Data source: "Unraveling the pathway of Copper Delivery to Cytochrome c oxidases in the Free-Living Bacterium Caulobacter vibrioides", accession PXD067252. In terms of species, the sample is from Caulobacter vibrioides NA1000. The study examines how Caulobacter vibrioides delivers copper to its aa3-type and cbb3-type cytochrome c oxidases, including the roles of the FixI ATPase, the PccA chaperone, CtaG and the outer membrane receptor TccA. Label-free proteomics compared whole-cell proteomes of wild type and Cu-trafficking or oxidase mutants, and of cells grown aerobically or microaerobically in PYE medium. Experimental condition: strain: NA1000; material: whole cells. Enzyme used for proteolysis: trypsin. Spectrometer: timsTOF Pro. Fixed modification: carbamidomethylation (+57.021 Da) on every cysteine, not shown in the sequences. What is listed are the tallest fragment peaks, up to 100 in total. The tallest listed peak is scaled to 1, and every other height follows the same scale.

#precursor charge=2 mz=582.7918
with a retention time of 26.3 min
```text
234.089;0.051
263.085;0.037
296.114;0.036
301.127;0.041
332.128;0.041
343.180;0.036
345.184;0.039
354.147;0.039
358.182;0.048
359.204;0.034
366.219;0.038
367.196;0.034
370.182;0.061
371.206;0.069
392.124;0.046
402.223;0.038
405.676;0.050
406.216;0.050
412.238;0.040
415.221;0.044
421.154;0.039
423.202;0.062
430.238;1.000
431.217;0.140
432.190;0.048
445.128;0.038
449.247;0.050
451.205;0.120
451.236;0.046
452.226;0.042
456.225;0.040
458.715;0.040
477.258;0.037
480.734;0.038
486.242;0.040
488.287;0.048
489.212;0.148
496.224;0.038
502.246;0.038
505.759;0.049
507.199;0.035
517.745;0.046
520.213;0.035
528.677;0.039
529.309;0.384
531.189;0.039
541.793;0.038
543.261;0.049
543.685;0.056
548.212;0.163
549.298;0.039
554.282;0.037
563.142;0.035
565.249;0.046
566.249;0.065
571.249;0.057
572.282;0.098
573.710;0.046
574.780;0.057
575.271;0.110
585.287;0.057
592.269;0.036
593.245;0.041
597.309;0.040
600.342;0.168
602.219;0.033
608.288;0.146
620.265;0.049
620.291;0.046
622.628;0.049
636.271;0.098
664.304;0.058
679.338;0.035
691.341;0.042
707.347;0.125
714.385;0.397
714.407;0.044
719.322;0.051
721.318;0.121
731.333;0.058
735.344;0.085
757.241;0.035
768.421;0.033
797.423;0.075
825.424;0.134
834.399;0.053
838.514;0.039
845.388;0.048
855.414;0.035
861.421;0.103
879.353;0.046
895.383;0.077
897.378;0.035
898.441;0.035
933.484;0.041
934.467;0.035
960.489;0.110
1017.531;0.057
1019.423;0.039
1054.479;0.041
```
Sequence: FGVM[Oxidation]NAVPASR (very strong, 99%)
Chemical formula: C50H81N15O15S; Calculated monoisotopic mass: 1163.5757 Da; Mass error: -5.7 ppm; Share of listed intensity explained: 44%; Source protein: Esterase lipase family protein FzeB (fzeB, A0A0H3CDE1); Location: 148-158; Organism: Caulobacter vibrioides; Order not fixed by the main ion series: F1-G2, P8-R11
What each peak is:
a4	423.202
y4	430.238
y8^2+	431.217
internal VM[Oxidation]NA	432.190
b4	451.205
y5	529.309
b5-NH3	548.212
b5	565.249
b6-CH4SO	572.282
y6	600.342
b6	636.271
a7	707.347
y7	714.385
b7	735.344
y8-CH4SO	797.423
y8	861.421
y9	960.489